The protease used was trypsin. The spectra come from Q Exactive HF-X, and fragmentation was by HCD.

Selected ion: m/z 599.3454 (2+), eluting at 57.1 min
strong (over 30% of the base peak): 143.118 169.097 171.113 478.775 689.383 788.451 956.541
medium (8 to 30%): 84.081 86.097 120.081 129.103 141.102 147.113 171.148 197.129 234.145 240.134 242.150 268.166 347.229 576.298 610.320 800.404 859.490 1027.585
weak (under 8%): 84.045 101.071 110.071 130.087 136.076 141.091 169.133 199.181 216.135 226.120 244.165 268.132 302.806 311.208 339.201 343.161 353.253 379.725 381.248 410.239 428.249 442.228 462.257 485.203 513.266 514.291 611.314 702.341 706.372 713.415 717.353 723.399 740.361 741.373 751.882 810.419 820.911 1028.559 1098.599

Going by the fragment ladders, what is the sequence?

From precursor m/z 599.3454 and charge 2+, the neutral mass comes to 1196.676 Da.

y series, C-terminal residue first, counted from water plus a proton (19.018):
y1 147.113: +128.095 = K
y2 234.145: +87.032 = S
y3 347.229: +113.084 = L/I
y4 462.257: +115.028 = D
y5 576.298: +114.041 = N
y6 689.383: +113.085 = L/I
y7 788.451: +99.068 = V
y8 859.490: +71.039 = A
y9 956.541: +97.051 = P
y10 1027.585: +71.044 = A
From the last y ion to the whole peptide (MH+): 170.10 = a gap (could be A + V, or G + L/I, in either order)

b-ion ladder, read starting at the N-terminus, from a single proton (1.007):
b2 171.113: +170.106 = a gap (could be A + V, or G + L/I, in either order)
b3 242.150: +71.037 = A
b4 339.201: +97.051 = P
b5 410.239: +71.038 = A

Combined: [170.106 Da]APAVLNDLSK. These steps give only the mass of each gap. L stands for leucine or isoleucine, which have the same mass.

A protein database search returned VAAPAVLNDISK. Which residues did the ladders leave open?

Gap 170.106 -> VA (170.106)
Whole peptide: calculated 1196.676 Da, measured 1196.676.

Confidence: 0.99
Peak annotations: 147.113 y1, 234.145 y2, 347.229 y3, 462.257 y4, 576.298 y5, 689.383 y6, 788.451 y7, 859.490 y8, 956.541 y9, 478.775 y9++, 1027.585 y10, 514.291 y10++, 171.113 b2, 242.150 b3, 339.201 b4, 410.239 b5, 129.103 y1-H2O, 130.087 y1-NH3, 216.135 y2-H2O, 143.118 a2, 311.208 a4, 141.102 internal AP-CO, 169.097 internal AP, 240.134 internal AAP, 268.166 internal PAV, 343.161 internal LND, 381.248 internal PAVL, 442.228 internal VLND, 610.320 internal PAVLND, 84.081 K-NH3 immonium, 86.097 L/I immonium